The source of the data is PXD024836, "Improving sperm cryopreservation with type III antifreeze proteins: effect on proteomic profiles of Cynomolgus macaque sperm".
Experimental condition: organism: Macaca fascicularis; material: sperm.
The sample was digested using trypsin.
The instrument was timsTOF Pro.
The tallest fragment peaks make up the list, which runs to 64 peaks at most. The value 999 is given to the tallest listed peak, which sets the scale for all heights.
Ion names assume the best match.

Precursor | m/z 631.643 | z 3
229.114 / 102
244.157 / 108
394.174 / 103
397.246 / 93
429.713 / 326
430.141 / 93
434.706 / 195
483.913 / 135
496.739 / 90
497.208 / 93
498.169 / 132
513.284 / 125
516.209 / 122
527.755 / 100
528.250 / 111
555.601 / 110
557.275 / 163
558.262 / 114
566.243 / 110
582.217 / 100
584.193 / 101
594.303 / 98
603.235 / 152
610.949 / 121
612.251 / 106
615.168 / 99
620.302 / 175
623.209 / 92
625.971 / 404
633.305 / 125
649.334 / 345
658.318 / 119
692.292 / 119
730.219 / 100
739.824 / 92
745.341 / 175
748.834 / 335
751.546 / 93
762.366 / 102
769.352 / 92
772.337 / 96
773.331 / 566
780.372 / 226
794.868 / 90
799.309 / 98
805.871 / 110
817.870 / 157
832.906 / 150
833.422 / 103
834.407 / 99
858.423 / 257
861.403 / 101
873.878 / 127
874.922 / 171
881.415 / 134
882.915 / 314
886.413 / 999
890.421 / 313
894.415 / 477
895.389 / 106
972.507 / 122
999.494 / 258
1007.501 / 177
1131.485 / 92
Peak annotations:
397.246 → y3+
649.334 → y5+
780.372 → y6+
894.415 → y7+
1007.501 → y8+
832.906 → y14++
555.601 → y14+++
890.421 → y15++
229.114 → b2+
773.331 → b7+
886.413 → b8+
999.494 → b9+
557.275 → b10++
748.834 → b13++
762.366 → y6-H2O+
881.415 → y15-H2O++
434.706 → b8-H2O++
739.824 → b13-H2O++
745.341 → a7+
858.423 → a8+
625.971 → prec-NH3+++
497.208 → internal MHDL
498.169 → internal NMHD
Proposed peptide: IDTDRDGIINMHDLHK (confidence 0.99)
Elemental formula: C79H129N25O27S; Monoisotopic mass: 1891.9210 Da; Explained intensity: 54%; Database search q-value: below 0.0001; Order not shown by the fragments: T3-G7, H12-D13, L14-K16